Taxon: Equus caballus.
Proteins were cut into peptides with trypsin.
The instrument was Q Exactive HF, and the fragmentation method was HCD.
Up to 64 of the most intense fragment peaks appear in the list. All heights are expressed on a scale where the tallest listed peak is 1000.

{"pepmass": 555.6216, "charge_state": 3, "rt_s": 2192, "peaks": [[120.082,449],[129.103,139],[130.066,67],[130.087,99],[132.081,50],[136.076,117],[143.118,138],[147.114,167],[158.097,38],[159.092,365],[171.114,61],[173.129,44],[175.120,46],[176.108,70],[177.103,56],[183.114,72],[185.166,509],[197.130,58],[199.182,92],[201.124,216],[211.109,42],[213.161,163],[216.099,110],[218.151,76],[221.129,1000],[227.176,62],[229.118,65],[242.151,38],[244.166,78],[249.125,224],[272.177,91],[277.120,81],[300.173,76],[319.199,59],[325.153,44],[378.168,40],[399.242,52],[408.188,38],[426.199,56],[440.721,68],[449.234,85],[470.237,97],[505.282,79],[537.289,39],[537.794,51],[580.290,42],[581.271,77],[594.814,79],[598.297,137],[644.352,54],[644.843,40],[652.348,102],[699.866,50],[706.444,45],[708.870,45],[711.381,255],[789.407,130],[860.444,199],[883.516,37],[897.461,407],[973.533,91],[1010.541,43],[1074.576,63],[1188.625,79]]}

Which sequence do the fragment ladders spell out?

The 3+ precursor at m/z 555.6216 corresponds to a neutral mass of 1663.843 Da.

Series: y; read from: C-terminus; start: water plus a proton (19.018):
y1 147.114: +128.096 = K
y2 218.151: +71.037 = A
y3 319.199: +101.048 = T
y4 505.282: +186.083 = W
y5 652.348: +147.066 = F
y6 789.407: +137.059 = H
y7 860.444: +71.037 = A
y8 973.533: +113.089 = L/I
y9 1074.576: +101.043 = T
y10 1188.625: +114.049 = N
Gap between the last y ion and the whole peptide (MH+): 476.23 = unidentified residues

The b ions, taken from the N-terminus, build up from a proton (1.007):
b2 249.125: +248.118 = a gap (could be F + T, in either order)
b3 378.168: +129.043 = E

Between the cleavages of b 378.168 and y 1188.625, by the precursor mass: 99.06 = V

Putting the steps together: <248.118>EVNTLAHFWTAK. This is not a full sequence. Each L may be isoleucine.

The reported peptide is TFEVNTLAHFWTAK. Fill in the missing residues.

248.118 Da is TF, whose residues add up to 248.116.
The peptide's calculated mass is 1663.836 Da.

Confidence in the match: 0.99
Identified fragments: 120.082 = imm. F, 129.103 = y1-H2O, 130.087 = y1-NH3, 147.114 = y1, 159.092 = imm. W, 201.124 = y2-NH3, 211.109 = internal EV-H2O, 216.099 = internal NT, 218.151 = y2, 221.129 = a2, 229.118 = internal EV, 249.125 = b2, 277.120 = internal FE, 319.199 = y3, 378.168 = b3, 505.282 = y4, 537.794 = y9²⁺, 594.814 = y10²⁺, 644.352 = y11²⁺, 652.348 = y5, 699.866 = y12-H2O²⁺, 708.870 = y12²⁺, 789.407 = y6, 860.444 = y7, 973.533 = y8, 1074.576 = y9, 1188.625 = y10